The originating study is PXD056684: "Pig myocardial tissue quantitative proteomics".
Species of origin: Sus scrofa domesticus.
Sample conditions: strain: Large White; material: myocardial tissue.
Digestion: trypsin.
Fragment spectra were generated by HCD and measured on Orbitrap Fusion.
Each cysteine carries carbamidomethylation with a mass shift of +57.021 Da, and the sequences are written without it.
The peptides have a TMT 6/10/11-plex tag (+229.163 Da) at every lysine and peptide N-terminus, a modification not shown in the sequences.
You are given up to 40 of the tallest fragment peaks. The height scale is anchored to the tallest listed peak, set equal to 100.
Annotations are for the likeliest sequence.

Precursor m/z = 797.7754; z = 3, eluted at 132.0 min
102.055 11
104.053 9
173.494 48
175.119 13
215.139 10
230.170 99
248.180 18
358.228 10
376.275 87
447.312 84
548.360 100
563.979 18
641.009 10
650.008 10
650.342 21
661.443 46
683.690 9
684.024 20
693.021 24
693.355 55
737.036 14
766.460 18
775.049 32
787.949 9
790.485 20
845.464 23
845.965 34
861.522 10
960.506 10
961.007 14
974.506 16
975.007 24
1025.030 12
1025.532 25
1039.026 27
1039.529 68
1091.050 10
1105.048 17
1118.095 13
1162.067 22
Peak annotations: 175.119 y(1), 961.007 y(14) 2+, 641.009 y(14) 3+, 358.228 b(1), 102.055 immonium E, 104.053 immonium M, 230.170 tag ion
Candidates:
  QLMEEKPQFEALVSQR | 0.60
Precursor neutral mass: 2390.304 Da
Another precursor seems to contribute: VKEMTERLEDEEEMNAELTAK [z=4] - 376.275 y(1), 447.312 y(2), 548.360 y(3), 661.443 y(4), 790.485 y(5), 861.522 y(6)